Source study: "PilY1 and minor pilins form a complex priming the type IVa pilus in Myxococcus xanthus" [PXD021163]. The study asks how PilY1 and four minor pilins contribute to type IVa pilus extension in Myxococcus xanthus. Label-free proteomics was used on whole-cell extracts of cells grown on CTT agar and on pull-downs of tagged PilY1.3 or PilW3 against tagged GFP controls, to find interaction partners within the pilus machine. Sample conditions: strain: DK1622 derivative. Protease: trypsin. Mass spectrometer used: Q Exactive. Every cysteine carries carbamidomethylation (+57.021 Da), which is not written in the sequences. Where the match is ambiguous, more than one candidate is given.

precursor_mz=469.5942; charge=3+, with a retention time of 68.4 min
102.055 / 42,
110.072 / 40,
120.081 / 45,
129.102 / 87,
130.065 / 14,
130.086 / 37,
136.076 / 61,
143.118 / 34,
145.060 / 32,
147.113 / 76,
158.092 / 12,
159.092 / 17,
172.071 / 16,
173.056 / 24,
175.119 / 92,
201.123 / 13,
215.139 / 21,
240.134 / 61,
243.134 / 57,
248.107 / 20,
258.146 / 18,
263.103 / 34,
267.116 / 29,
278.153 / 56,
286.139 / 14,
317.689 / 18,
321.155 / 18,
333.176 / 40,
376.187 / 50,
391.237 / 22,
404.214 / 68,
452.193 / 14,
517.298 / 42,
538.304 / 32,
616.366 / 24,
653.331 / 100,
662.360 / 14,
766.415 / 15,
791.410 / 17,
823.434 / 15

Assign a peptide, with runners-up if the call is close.
1) KIAWYEVLAGEK, probability 0.99

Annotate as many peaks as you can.
102.06 [Imm-E] | 129.10 [y1-H2O] | 130.09 [y1-NH3] | 136.08 [Imm-Y] | 147.11 [y1] | 159.09 [Imm-W] | 258.15 [y2-H2O] | 333.18 [y3] | 404.21 [y4] | 517.30 [y5] | 616.37 [y6] | 662.36 [b5] | 791.41 [b6]

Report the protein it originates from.
Isocitrate dehydrogenase [NADP] (icd, Q1D6J3), residues 58 to 69.

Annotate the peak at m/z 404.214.
The peak at m/z 404.214 belongs to y4, i.e. the last 4 residues (AGEK), charge 1+.

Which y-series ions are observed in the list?
y1, y3, y4, y5 and y6.

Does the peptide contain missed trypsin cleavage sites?
1 (after K1).